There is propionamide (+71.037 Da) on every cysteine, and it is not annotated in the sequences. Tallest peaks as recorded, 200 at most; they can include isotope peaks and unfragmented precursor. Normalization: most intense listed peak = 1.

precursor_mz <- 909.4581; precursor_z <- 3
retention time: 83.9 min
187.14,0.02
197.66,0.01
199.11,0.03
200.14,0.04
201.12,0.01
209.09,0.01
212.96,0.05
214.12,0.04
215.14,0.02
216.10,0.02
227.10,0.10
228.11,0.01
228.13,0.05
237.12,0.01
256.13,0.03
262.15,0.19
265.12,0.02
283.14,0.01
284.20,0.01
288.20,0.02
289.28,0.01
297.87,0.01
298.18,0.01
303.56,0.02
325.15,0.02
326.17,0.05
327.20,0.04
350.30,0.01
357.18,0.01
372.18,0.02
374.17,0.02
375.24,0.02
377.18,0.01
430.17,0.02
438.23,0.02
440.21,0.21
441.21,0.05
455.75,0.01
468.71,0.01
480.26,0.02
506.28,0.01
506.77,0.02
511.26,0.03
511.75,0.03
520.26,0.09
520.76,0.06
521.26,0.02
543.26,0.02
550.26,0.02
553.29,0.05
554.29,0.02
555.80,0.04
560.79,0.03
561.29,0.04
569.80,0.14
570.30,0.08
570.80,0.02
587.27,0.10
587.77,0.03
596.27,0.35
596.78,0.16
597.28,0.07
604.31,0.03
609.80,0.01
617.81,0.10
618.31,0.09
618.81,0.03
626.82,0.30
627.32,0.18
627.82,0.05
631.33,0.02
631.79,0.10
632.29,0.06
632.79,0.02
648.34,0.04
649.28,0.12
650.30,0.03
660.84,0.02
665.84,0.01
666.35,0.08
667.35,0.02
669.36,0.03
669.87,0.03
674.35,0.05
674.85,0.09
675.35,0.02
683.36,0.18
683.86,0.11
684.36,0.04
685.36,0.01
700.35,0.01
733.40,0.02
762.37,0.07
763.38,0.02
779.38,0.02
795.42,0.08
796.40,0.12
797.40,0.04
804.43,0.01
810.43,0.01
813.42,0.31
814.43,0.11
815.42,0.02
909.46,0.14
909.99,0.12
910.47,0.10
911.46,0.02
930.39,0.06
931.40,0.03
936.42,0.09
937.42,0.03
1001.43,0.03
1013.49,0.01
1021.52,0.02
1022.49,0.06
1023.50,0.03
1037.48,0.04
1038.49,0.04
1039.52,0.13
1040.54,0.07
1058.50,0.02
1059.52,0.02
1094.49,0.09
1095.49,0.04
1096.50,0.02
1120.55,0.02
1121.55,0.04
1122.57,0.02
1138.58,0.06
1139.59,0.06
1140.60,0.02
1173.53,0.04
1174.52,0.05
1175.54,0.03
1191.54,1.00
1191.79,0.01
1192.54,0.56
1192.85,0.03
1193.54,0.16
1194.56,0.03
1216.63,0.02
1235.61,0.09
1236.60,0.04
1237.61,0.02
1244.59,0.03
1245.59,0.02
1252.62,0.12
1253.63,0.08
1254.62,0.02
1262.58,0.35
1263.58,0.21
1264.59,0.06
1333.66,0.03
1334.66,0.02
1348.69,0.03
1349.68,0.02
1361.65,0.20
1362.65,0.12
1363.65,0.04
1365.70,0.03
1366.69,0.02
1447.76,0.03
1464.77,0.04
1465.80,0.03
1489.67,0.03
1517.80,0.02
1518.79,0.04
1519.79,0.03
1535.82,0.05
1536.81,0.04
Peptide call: QTIHSVFPEVNIVAPGTCIGNTDSR
P(correct): 0.99
Could also be: none
Modified residues: only the fixed ones
Formula: C117H188N34O39S
Calculated monoisotopic mass: 2725.3494 Da
Mass error: +1.1 ppm
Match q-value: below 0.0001
Order taken from the database: Q1-H4, S5-V6, G20-T22, S24-R25
Peak annotations: 187.14 int TI-CO | 199.11 int PE-CO | 200.14 int NI-CO | 209.09 int PE-H2O | 214.12 int VN | 215.14 int TI | 216.10 int NT | 227.10 int PE | 228.11 int PE 13C | 228.13 int NI | 256.13 int PGT | 262.15 y2 | 284.20 int IVA | 325.15 y6 2+ | 326.17 b3-NH3 | 327.20 int VNI | 374.17 int FPE | 377.18 y3 | 430.17 int PGTC | 440.21 int PEVN | 441.21 int PEVN 13C | 455.75 b8 2+ | 468.71 y8 2+ | 480.26 b4 | 511.26 b9-H2O 2+ | 511.75 b9-NH3 2+ | 520.26 b9 2+ | 520.76 b9 2+ 13C | 521.26 b9 2+ 13C2 | 543.26 int PGTCI | 550.26 b5-NH3 | 553.29 int PEVNI | 554.29 int PEVNI 13C | 560.79 b10-H2O 2+ | 561.29 b10-NH3 2+ | 569.80 b10 2+ | 570.30 b10 2+ 13C | 570.80 b10 2+ 13C2 | 587.27 y11-H2O 2+ | 587.77 y11-H2O 2+ 13C | 596.27 y11 2+ | 596.78 y11 2+ 13C | 597.28 y11 2+ 13C2 | 617.81 b11-H2O 2+ | 618.31 b11-H2O 2+ 13C | 618.81 b11-H2O 2+ 13C2 | 626.82 b11 2+ | 627.32 b11 2+ 13C | 627.82 b11 2+ 13C2 | 631.79 y12 2+ | 632.29 y12 2+ 13C | 632.79 y12 2+ 13C2 | 648.34 b6-H2O | 649.28 y6 | 666.35 b6 | 674.35 b12-H2O 2+ | 674.85 b12-NH3 2+ | 683.36 b12 2+ | 683.86 b12 2+ 13C | 684.36 b12 2+ 13C2 | 762.37 y7 | 763.38 y7 13C | 795.42 b7-H2O | 796.40 b7-NH3 | 797.40 b7-NH3 13C | 813.42 b7 | 814.43 b7 13C | 909.46 precursor 3+ | 936.42 y8 | 937.42 y8 13C | 1021.52 b9-H2O | 1022.49 b9-NH3 | 1023.50 b9-NH3 13C | 1037.48 y9 | 1039.52 b9 | 1059.52 b20-NH3 2+ | 1094.49 y10 | 1095.49 y10 13C | 1096.50 y10 13C2 | 1121.55 b10-NH3 | 1138.58 b10 | 1139.59 b10 13C | 1173.53 y11-H2O | 1174.52 y11-NH3 | 1191.54 y11 | 1192.54 y11 13C | 1193.54 y11 13C2 | 1235.61 b11-NH3 | 1236.60 b11-NH3 13C | 1237.61 b11-NH3 13C2 | 1244.59 y12-H2O | 1245.59 y12-H2O 13C | 1252.62 b11 | 1253.63 b11 13C | 1254.62 b11 13C2 | 1262.58 y12 | 1263.58 y12 13C | 1264.59 y12 13C2 | 1348.69 b12-NH3 | 1361.65 y13 | 1362.65 y13 13C | 1363.65 y13 13C2 | 1365.70 b12 | 1447.76 b13-NH3 | 1464.77 b13 | 1517.80 b14-H2O | 1518.79 b14-NH3 | 1519.79 b14-NH3 13C | 1535.82 b14 | 1536.81 b14 13C

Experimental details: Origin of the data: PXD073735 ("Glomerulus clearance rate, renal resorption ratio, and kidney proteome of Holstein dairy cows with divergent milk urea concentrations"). Source organism: Bos taurus. The sample: strain: German Holstein; material: kidney cortex and medulla; medium: total mixed ration, 15% crude protein. Proteins were proteolysed with trypsin. Acquisition was done on Q Exactive HF.